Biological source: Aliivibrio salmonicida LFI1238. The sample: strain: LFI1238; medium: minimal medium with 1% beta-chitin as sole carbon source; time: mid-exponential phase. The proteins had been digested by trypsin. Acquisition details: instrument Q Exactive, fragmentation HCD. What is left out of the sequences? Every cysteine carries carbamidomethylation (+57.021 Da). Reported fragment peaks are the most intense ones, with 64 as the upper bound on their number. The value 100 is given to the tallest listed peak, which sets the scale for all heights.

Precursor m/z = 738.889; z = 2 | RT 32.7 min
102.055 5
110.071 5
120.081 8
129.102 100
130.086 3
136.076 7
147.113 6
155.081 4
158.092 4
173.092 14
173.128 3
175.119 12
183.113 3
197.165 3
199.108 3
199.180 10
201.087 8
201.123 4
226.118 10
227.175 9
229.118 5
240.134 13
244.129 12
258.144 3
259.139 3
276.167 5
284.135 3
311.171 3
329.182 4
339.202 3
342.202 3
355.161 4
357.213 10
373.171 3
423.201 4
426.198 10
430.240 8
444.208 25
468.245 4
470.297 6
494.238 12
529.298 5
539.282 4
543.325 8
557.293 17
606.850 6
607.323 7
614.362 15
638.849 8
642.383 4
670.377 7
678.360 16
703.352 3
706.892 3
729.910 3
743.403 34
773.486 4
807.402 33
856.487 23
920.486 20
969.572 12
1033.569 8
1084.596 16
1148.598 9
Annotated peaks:
* 102.055 = Imm-E
* 158.092 = y1-NH3
* 173.092 = a2
* 175.119 = y1
* 201.087 = b2
* 259.139 = y2-NH3
* 276.167 = y2
* 311.171 = b3-H2O
* 329.182 = b3
* 342.202 = int(DLI)
* 355.161 = int(EKD-H2O)
* 357.213 = int(KDL)
* 373.171 = int(EKD)
* 423.201 = y3
* 426.198 = b4-H2O
* 430.240 = y4-CH4SO
* 444.208 = b4
* 470.297 = int(KDLI)
* 494.238 = y4
* 529.298 = a5
* 539.282 = b5-H2O
* 543.325 = y5-CH4SO
* 557.293 = b5
* 606.850 = y11-CH4SO 2+
* 607.323 = y5
* 614.362 = y6-CH4SO
* 638.849 = y11 2+
* 642.383 = a6
* 670.377 = b6
* 678.360 = y6
* 706.892 = precursor-CH4SO 2+
* 743.403 = y7-CH4SO
* 807.402 = y7
* 856.487 = y8-CH4SO
* 920.486 = y8
* 969.572 = y9-CH4SO
* 1033.569 = y9
* 1084.596 = y10-CH4SO
* 1148.598 = y10
Top candidate: AEKDLIEAIAM(ox)TR
Assignment confidence: high, 99%
Modified residues: oxidation on M11
Bonds covered: 11 of 12
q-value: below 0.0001
Organism: Aliivibrio salmonicida
Precursor neutral mass: 1475.763 Da
Order not shown by the fragments: A1-E2